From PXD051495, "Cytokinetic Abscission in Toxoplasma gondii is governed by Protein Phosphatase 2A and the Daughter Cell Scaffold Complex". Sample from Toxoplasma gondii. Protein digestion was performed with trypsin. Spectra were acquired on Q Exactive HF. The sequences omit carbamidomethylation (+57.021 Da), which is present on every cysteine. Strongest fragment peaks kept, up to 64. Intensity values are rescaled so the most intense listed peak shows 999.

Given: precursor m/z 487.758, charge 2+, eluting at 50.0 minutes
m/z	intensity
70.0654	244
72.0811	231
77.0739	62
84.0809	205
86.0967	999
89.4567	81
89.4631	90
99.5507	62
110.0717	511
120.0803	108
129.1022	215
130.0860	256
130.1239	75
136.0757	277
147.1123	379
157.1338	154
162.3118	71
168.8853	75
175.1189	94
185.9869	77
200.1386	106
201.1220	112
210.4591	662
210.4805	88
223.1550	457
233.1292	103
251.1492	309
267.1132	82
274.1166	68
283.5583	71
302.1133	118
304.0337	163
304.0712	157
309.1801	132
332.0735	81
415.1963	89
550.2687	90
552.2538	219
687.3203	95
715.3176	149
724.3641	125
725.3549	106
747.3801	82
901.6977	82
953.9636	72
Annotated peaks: y1 +K at 147.1123 | y5 at 724.3641 | b2 +HI at 251.1492 | b4 +WD at 552.2538 | b5 +Y at 715.3176 | y1-H2O at 129.1022 | y1-NH3 at 130.0860 | a2 at 223.1550 | a5 at 687.3203 | internal WD-CO at 274.1166 | internal WD at 302.1133 | internal IWD at 415.1963 | immonium K-NH3 at 84.0809 | immonium L/I at 86.0967 | immonium H at 110.0717 | immonium Y at 136.0757
Candidate peptides:
* HIWDYIK	90%
Monoisotopic mass: 973.5022 Da
Explained intensity: 55%
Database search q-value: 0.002
Protein: DNA topoisomerase domain-containing protein (TGME49_273930, A0A125YLD3)
Protein positions: 198-204